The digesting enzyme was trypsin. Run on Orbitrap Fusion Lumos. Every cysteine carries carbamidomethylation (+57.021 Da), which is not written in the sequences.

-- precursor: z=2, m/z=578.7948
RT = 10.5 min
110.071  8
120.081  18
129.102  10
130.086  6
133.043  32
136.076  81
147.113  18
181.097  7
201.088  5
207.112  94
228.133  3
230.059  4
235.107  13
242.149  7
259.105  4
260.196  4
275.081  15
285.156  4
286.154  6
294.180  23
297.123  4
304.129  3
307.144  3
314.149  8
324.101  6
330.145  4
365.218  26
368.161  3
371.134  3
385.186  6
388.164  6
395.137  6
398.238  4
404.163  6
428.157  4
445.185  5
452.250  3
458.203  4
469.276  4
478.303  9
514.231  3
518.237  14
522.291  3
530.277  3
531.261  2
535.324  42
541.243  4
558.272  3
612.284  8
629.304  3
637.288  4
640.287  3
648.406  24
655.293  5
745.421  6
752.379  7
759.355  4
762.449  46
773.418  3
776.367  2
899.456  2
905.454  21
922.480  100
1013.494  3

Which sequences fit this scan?
1) AYCNLGLAFK (99%)

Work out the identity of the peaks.
* 120.081 = imm(F)
* 129.102 = y1-18
* 130.086 = y1-17
* 133.043 = imm(C(cam))
* 136.076 = imm(Y)
* 147.113 = y1
* 207.112 = a2
* 228.133 = int NL
* 235.107 = b2
* 242.149 = int GLA
* 275.081 = int CN
* 285.156 = int NLG
* 294.180 = y2
* 324.101 = int YC
* 365.218 = y3
* 388.164 = int CNL
* 395.137 = b3
* 398.238 = int NLGL
* 445.185 = int CNLG
* 478.303 = y4
* 535.324 = y5
* 648.406 = y6
* 745.421 = y7-17
* 762.449 = y7
* 905.454 = y8-17
* 922.480 = y8